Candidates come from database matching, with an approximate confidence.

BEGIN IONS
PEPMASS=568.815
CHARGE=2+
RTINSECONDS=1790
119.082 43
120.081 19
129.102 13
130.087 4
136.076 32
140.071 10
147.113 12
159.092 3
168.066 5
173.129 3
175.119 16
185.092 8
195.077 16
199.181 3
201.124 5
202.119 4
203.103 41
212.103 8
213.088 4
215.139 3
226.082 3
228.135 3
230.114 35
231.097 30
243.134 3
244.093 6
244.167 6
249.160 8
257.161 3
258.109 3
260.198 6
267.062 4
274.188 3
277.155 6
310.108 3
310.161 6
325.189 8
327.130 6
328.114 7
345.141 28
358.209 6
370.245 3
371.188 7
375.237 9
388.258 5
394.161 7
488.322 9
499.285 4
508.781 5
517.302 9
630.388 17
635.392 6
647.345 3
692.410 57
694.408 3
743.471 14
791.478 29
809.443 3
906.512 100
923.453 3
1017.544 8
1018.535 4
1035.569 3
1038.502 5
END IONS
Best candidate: TEYLLEQIK (prob. 99%)
Modified residues: none
Formula: C52H85N11O17
Calculated mass: 1135.6125 Da
Share of listed intensity explained: 29%
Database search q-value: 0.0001
Order not shown by the fragments: none
Fragment matches: 147.113: y1; 260.198: y2; 388.258: y3; 517.302: y4; 630.388: y5; 743.471: y6; 1035.569: y8; 231.097: b2; 394.161: b3; 129.102: y1-H2O; 130.087: y1-NH3; 370.245: y3-H2O; 499.285: y4-H2O; 1017.544: y8-H2O; 1018.535: y8-NH3; 213.088: b2-H2O; 203.103: a2; 136.076: immonium Y

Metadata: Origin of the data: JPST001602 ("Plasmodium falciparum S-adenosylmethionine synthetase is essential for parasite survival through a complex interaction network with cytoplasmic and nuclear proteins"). Recorded for this sample: organism: Plasmodium falciparum; strain: NF54; extract: streptavidin pull-down of biotinylated proteins; method: nanoLC-MS/MS Orbitrap Exploris 480 DDA positive mode. The proteins were cleaved with trypsin. These are HCD spectra.